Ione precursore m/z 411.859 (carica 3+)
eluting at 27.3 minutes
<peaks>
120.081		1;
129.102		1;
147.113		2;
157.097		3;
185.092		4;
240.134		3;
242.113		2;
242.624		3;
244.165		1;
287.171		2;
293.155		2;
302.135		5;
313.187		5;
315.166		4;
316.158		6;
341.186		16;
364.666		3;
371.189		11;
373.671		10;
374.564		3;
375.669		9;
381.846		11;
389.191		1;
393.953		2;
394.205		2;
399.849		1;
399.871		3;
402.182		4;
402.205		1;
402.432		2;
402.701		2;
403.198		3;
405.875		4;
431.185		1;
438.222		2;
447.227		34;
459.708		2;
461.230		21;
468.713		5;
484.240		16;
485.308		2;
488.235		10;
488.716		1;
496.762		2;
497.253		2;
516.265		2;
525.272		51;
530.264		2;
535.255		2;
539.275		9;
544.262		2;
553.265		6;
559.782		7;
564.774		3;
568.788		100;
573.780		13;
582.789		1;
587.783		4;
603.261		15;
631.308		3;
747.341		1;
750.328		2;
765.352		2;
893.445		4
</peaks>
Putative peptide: KEPEFDDEPK (near certain, 99%)
PTMs: none
Matched intensity: 20%
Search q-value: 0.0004
Protein match: Thyroid hormone receptor-associated protein 3 (Thrap3, Q569Z6)
Species: Mus musculus
Order not shown by the fragments: K1-E2, P3-E4
Labelled peaks: Imm-F = 120.081; y1-H2O = 129.102; y1 = 147.113; b2-H2O = 240.134; b4²⁺ = 242.624; y2 = 244.165; y5²⁺ = 302.135; b5²⁺ = 316.158; b6-H2O²⁺ = 364.666; b6²⁺ = 373.671; y6²⁺ = 375.669; b7²⁺ = 431.185; b4 = 484.240; y4 = 488.235; y8²⁺ = 488.716; y5 = 603.261; b5 = 631.308; y6 = 750.328

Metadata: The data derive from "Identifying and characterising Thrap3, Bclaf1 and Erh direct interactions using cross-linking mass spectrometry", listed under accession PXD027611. The material is from Mus musculus. Recorded for this sample: strain: mouse embryonic stem cells; material: nuclear extract; treatment: DSSO cross-linking; extract: anti-ARID1A immunoprecipitation, high-pH reversed-phase fractionated. Peptides were produced with trypsin as the protease. Instrument: Orbitrap Fusion Lumos, CID.